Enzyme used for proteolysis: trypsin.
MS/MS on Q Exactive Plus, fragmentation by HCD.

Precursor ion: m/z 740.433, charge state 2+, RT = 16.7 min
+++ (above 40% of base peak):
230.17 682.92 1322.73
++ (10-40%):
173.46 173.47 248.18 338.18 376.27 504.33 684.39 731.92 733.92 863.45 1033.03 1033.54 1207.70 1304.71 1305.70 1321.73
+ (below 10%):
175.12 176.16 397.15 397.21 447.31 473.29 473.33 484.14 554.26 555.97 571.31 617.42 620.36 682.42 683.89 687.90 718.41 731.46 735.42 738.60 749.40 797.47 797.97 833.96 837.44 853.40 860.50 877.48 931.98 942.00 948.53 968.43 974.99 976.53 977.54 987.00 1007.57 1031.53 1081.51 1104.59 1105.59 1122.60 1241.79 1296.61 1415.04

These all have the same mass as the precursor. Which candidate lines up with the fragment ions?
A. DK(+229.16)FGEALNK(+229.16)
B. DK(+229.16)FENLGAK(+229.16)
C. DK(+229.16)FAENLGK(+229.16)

Which one? B, DK(+229.16)FENLGAK(+229.16).

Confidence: confident, 99%
Fragment matches:
  230.17 tag ion
  376.27 y1
  447.31 y2
  473.29 b2
  504.33 y3
  617.42 y4
  620.36 b3
  682.92 y8^2
  731.46 y5
  731.92 p-NH3^2
  749.40 b4
  860.50 y6
  863.45 b5
  948.53 a6
  976.53 b6
  1007.57 y7
  1104.59 b8